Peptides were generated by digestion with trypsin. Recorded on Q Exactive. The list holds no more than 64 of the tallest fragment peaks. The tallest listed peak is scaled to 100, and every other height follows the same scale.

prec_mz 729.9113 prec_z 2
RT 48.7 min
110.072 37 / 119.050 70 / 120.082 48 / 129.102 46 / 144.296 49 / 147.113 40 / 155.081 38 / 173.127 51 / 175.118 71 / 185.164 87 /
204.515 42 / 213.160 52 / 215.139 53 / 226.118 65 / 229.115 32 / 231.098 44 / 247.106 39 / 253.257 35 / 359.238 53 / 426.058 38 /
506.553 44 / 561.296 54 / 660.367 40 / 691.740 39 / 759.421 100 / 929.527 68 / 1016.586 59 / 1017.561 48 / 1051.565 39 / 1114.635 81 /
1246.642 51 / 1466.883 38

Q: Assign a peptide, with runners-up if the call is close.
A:
1. VLTESGLVVSDALR (confidence 0.99)

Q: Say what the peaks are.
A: 185.164: a2; 175.118: y1; 929.527: y9; 1016.586: y10; 561.296: y5; 359.238: y3; 213.160: b2; 1246.642: y12; 660.367: y6

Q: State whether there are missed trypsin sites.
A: Zero.

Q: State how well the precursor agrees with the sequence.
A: Error in ppm: -0.6 (calculated m/z 729.9118).

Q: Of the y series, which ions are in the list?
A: y1, y3, y5, y6, y9, y10 and y12.

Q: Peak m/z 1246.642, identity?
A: mz=1246.642; ion=y12; description=the last 12 residues (TESGLVVSDALR), charge 1+